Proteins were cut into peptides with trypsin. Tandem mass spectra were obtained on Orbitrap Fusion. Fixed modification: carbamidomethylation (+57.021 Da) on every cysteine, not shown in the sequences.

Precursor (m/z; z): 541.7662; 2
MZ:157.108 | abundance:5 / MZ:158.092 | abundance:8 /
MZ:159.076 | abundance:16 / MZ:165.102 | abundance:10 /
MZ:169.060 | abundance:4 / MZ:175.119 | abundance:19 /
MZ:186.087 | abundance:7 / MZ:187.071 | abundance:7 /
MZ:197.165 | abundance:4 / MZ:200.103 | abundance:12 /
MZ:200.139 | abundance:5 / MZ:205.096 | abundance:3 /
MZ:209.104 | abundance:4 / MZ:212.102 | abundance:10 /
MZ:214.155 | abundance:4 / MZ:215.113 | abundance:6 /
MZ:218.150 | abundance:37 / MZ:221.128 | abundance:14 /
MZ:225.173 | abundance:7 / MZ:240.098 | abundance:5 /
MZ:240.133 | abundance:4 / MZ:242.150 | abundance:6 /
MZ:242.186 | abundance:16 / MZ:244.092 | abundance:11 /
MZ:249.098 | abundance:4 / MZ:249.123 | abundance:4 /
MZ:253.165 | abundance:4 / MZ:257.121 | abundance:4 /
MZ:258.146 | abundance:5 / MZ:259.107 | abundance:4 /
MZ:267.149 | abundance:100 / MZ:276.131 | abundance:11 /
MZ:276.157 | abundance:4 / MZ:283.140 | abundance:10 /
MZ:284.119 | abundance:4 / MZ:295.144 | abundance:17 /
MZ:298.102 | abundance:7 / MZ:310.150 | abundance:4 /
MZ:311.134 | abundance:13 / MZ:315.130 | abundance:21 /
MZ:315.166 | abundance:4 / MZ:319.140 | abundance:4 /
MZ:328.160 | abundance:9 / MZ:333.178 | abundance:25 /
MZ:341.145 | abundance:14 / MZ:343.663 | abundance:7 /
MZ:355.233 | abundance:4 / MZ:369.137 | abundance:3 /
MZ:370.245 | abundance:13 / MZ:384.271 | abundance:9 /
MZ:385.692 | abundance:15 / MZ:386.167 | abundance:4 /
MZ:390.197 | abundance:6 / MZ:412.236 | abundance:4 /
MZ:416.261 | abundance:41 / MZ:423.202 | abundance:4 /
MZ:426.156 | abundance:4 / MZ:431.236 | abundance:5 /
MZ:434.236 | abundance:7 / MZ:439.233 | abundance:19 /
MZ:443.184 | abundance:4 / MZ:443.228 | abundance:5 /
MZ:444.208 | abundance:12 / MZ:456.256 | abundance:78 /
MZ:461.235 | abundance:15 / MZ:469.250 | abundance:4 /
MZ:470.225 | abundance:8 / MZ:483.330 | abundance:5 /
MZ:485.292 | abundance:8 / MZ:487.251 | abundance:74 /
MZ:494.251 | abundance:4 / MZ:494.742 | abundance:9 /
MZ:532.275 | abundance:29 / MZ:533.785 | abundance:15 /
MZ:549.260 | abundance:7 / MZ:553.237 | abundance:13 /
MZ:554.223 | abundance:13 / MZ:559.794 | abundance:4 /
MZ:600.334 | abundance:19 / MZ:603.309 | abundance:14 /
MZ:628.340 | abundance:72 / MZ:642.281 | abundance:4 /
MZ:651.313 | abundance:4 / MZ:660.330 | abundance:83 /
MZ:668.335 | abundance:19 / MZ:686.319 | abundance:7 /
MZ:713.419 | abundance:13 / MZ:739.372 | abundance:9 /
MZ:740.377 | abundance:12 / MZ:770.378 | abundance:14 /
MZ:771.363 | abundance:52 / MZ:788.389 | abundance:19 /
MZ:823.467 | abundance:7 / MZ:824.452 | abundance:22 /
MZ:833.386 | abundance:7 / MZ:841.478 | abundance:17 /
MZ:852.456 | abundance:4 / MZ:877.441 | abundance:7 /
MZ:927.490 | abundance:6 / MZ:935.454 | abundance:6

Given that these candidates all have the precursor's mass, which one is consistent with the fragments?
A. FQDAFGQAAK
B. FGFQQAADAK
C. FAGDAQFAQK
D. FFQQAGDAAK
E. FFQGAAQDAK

Candidate E, FFQGAAQDAK.

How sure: 99%
Matched peaks: 267.149 a2, 660.330 y7, 771.363 y8-NH3, 218.150 y2, 532.275 y5, 333.178 y3, 315.130 internal-AQD, 788.389 y8, 295.144 b2, 385.692 y8-H2O++, 461.235 y4, 770.378 y8-H2O, 603.309 y6, 444.208 y4-NH3, 200.103 internal-GAA, 328.160 internal-QGAA, 935.454 y9, 443.228 y4-H2O, 200.139 y2-H2O, 386.167 internal-AAQD, 423.202 b3, 315.166 y3-H2O
Likely also present: LKQILPNEK, charge 2, m/z 541.83; its peaks: 242.186 b2, 276.157 y2, 370.245 b3, 390.197 y3, 483.330 b4, 487.251 y4, 600.334 y5, 713.419 y6, 841.478 y7